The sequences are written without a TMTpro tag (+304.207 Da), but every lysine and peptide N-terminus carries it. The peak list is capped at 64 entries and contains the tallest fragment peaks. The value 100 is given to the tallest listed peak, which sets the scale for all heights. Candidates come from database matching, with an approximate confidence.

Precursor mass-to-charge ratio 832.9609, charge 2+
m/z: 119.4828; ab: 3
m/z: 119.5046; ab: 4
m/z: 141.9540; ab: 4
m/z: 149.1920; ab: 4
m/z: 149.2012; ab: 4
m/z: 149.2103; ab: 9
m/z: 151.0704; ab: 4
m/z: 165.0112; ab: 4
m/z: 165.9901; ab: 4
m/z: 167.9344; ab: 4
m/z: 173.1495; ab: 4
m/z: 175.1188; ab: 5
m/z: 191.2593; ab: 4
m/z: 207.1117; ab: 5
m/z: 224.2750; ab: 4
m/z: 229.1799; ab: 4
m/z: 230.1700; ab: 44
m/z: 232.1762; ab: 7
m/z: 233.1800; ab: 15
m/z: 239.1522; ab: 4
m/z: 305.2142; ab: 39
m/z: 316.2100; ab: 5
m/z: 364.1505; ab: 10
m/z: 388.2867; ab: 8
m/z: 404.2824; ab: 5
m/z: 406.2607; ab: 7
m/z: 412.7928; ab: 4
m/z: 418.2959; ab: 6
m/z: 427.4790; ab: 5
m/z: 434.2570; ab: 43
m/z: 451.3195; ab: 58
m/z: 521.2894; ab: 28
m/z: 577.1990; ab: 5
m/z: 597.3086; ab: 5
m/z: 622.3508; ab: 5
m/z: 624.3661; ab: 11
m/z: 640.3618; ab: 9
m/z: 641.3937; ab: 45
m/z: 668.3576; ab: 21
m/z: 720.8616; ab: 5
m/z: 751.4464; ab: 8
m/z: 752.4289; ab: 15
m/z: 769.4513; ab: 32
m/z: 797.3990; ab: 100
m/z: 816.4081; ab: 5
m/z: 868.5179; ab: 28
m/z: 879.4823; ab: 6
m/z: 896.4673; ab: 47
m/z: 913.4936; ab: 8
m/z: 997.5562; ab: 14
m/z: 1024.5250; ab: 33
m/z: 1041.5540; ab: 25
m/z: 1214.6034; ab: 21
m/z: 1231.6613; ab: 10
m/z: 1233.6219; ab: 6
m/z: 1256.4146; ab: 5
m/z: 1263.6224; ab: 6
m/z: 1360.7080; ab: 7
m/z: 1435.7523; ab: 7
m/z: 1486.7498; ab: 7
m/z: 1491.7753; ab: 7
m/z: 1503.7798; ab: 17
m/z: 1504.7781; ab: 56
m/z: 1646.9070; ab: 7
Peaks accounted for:
451.3195  y1
641.3937  y2
769.4513  y3
868.5179  y4
997.5562  y5
1231.6613  y7
434.2570  b1
521.2894  b2
668.3576  b3
797.3990  b4
896.4673  b5
1024.5250  b6
1214.6034  b7
624.3661  y2-NH3
751.4464  y3-H2O
752.4289  y3-NH3
406.2607  a1
640.3618  a3
364.1505  internal SFE
305.2142  tag ion
Proposed peptide: ESFEVQW[Trp->Kynurenin]K (confidence 0.90)
Calculated mass: 1663.9067 Da | Mass error: +0.3 ppm | Protein: Titin (Ttn, A2ASS6) | Location: 14367-14374 | Protein's organism: Mus musculus | Neutral mass: 1663.907 Da | Order taken from the database: none

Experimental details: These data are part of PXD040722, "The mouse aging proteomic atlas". Organism: Mus musculus. Experimental condition: strain: C57BL/6J; genotype: wild type; mixed in run: ages 6, 15, 24 and 30 months. For digestion, trypsin was used. MS/MS acquired on Orbitrap Fusion Lumos.